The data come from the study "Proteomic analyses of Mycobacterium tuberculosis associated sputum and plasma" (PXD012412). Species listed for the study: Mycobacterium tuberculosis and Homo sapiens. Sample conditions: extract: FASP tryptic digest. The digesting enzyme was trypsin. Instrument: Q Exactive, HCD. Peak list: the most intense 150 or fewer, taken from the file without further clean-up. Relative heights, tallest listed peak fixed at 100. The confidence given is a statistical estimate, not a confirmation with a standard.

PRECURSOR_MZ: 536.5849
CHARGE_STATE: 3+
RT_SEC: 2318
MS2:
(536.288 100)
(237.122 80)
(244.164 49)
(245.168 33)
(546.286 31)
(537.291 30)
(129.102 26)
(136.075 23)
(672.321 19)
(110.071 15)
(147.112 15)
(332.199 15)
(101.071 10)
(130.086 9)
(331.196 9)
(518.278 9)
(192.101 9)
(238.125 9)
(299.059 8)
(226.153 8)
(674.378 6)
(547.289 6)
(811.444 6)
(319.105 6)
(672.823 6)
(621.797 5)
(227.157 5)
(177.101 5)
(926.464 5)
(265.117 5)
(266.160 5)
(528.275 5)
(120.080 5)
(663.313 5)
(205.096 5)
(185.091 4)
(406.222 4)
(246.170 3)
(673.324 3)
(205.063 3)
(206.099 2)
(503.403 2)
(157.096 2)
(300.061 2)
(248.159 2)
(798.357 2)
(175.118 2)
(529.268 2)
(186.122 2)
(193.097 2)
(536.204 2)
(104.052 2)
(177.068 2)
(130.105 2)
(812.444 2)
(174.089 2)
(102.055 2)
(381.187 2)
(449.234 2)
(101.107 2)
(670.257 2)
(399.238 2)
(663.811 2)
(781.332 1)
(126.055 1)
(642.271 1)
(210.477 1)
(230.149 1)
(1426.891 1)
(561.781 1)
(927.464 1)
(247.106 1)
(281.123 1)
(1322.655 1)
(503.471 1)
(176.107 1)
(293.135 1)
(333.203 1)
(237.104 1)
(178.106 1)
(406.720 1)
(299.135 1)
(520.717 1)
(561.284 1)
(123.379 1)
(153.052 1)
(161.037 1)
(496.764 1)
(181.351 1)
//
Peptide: TYTCNVDHKPSNTK, 0.99
Modified residues: none; Monoisotopic mass: 1606.7410 Da; Matched intensity: 49%
Marked peaks: 237.122 (a2) | 546.286 (y5) | 129.102 (y1-18) | 136.075 (Y immonium) | 672.321 (y12^2) | 110.071 (H immonium) | 147.112 (y1) | 130.086 (y1-17) | 238.125 (a2 iso1) | 226.153 (KP internal) | 674.378 (y6) | 547.289 (y5 iso1) | 811.444 (y7) | 319.105 (TCN internal) | 672.823 (y12^2 iso1) | 621.797 (y11^2) | 926.464 (y8) | 265.117 (b2) | 266.160 (HK internal) | 528.275 (y5-18) | 663.313 (y12-18^2) | 185.091 (PS internal) | 406.222 (y7^2) | 673.324 (y12^2 iso2) | 205.063 (TC internal) | 157.096 (PS-28 internal) | 248.159 (y2) | 177.068 (TC-28 internal) | 130.105 (y1-18 iso1) | 812.444 (y7 iso1) | 381.187 (DHK internal) | 449.234 (y4) | 101.107 (K immonium) | 663.811 (y12-18^2 iso1) | 230.149 (y2-18) | 561.781 (y10-17^2) | 927.464 (y8 iso1) | 247.106 (b2-18) | 281.123 (PSN-18 internal) | 299.135 (PSN internal) | 561.284 (y10-18^2)